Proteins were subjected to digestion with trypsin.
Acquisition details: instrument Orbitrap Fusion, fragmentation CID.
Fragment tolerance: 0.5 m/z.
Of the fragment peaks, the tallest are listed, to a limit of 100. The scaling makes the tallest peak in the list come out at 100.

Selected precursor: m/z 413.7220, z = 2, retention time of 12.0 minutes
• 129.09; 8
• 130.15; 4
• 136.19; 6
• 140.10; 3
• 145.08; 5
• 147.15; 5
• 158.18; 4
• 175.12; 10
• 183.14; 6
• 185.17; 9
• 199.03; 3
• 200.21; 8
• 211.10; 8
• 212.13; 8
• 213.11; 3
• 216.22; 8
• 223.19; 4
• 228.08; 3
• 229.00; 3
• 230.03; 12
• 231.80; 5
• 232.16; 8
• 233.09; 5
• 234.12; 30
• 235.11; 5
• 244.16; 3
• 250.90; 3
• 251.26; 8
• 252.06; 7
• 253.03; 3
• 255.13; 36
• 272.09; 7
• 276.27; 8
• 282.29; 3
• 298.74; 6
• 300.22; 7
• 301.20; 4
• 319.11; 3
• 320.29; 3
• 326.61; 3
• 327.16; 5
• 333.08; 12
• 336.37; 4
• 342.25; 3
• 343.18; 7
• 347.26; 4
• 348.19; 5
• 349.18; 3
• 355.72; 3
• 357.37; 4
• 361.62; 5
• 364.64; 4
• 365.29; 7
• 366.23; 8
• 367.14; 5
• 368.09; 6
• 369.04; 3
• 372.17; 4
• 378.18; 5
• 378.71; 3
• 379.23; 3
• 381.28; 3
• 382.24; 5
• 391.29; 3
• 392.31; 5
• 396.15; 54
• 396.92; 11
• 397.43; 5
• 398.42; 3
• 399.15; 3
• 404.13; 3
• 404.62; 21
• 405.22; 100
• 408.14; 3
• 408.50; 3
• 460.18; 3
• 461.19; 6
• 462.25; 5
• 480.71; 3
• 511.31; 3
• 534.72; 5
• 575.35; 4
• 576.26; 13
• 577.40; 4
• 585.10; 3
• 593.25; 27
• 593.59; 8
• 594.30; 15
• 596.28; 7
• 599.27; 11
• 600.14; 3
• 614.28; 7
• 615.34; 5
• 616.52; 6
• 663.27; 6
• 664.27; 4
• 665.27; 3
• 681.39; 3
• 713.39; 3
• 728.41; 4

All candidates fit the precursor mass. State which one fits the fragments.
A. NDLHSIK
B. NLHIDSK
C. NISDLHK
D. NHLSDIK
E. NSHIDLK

Candidate B.

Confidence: fairly high, 90%
Labelled peaks:
147.15: y1
234.12: y2
599.27: y5
228.08: b2
593.25: b5
216.22: y2-18
211.10: b2-17
576.26: b5-17
404.62: parent-18^2
577.40: b5-17 iso1
600.14: y5 iso1